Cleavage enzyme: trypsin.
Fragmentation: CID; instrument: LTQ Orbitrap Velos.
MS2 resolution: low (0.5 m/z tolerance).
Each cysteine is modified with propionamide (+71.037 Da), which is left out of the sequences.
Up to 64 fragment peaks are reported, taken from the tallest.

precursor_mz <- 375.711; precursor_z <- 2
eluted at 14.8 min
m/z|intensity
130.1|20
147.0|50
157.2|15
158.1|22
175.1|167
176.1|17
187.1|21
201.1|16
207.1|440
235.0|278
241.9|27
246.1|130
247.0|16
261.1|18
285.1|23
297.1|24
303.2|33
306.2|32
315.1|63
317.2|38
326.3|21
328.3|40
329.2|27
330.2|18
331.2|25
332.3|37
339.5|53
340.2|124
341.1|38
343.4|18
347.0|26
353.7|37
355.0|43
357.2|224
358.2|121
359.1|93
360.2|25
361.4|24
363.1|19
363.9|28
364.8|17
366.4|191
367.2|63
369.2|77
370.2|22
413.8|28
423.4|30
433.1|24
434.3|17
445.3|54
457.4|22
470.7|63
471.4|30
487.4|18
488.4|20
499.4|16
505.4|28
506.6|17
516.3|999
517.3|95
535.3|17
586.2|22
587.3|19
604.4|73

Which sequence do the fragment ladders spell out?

The uncharged mass of the precursor at m/z 375.711 (2+) is 749.407 Da.

y ladder (C-terminus first), start = water + proton (19.018):
y1 147.0: +128.0 = K/Q
y2 246.1: +99.1 = V
y3 317.2: +71.1 = A
y4 445.3: +128.1 = K/Q
y5 516.3: +71.0 = A
Taking the last y ion from MH+ leaves 234.1 = a gap that fits A + Y, or F + S, or H + P, or M(+15.99) + S (order open)

b ladder as read from the N-terminus, with a proton (1.007) as the base:
b2 235.0: +234.0 = a gap that fits A + Y, or F + S, or H + P, or M(+15.99) + S (order open)
b3 306.2: +71.2 = A
b? 604.4: +298.2 = unidentified residues
Taking water and the last b ion from MH+ leaves 128.0 = K/Q

Result: [gap 234.0]A(K/Q)AV(K/Q), incomplete where a mass is shown.

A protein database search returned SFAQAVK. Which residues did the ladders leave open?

The gap of 234.0 is SF, calculated 234.100.
The whole peptide comes to 749.407 Da, against 749.407 measured.

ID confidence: 99%
Assignments: 130.1 y1-NH3, 147.0 y1, 207.1 a2, 235.0 b2, 246.1 y2, 306.2 b3, 317.2 y3, 366.4 precursor-H2O++, 445.3 y4, 516.3 y5, 517.3 y5 isotope, 586.2 b6-H2O, 604.4 b6